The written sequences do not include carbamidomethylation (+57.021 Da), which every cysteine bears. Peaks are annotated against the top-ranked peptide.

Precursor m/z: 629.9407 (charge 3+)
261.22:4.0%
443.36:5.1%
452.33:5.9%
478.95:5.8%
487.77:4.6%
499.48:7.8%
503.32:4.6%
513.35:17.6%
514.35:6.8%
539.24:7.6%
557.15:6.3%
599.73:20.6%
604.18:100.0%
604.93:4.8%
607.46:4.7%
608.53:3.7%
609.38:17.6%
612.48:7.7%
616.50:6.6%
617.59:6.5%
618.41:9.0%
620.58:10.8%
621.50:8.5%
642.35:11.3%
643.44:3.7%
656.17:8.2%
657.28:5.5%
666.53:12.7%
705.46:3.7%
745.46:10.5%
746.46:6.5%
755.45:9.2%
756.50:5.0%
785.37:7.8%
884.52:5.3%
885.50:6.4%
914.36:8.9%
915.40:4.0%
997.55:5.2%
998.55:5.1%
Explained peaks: 452.33: b8^2 | 487.77: b9^2 | 539.24: b5-H2O | 557.15: b5 | 656.17: y5 | 666.53: y11^2 | 785.37: y6 | 914.36: y7 | 915.40: y7+i
Best candidate: EAENIFQAAEECYGEK
Reliability: 0.90
Runners-up: none found
Molecular formula: C80H118N20O31S
Calculated monoisotopic mass: 1886.7993 Da
Error: +0.5 ppm
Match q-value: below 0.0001

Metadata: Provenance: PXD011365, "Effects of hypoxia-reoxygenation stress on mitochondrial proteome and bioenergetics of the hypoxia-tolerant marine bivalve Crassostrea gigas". Species sampled: Magallana gigas. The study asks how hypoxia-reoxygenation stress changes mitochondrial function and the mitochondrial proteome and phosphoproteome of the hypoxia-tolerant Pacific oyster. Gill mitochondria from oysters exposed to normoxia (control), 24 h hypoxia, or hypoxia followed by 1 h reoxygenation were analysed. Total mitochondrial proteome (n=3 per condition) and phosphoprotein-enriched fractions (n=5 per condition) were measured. Recorded for this sample: material: gill mitochondria; extract: phosphoprotein-enriched mitochondrial proteins. The proteins were cleaved with trypsin. Fragments were measured at unit resolution, so match them within 0.5 m/z.